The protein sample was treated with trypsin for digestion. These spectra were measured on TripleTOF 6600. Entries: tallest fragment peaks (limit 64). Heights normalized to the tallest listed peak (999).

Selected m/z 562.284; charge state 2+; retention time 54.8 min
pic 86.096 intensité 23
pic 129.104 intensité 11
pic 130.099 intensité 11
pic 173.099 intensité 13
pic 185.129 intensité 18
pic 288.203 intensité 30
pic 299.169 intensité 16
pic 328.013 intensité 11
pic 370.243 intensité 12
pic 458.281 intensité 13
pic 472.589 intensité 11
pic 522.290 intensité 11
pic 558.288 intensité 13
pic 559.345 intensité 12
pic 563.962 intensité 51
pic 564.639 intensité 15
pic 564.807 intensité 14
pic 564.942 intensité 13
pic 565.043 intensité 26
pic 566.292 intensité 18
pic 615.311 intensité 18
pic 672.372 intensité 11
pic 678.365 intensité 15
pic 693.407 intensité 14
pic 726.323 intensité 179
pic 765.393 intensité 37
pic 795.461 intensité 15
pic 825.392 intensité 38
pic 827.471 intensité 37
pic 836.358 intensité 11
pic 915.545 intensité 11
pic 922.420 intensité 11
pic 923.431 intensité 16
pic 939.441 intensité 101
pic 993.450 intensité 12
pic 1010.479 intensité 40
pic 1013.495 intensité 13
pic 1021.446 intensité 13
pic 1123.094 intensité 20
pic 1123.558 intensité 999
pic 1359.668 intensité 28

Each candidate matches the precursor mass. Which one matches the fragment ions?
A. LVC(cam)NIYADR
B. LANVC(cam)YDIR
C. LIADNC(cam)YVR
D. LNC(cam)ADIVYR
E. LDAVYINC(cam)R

Answer: B
Matches among the b and y ions: 1 for A, 9 for B, 1 for C, 1 for D and 1 for E.

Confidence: 99%
Identified fragments: immonium L/I (86.10); b2 (185.13); y2 (288.20); b3 (299.17); y4 (566.29); y5 (726.32); y6 (825.39); b7 (836.36); y7 (939.44); y8-NH3 (993.45); y8 (1010.48); precursor (1123.56)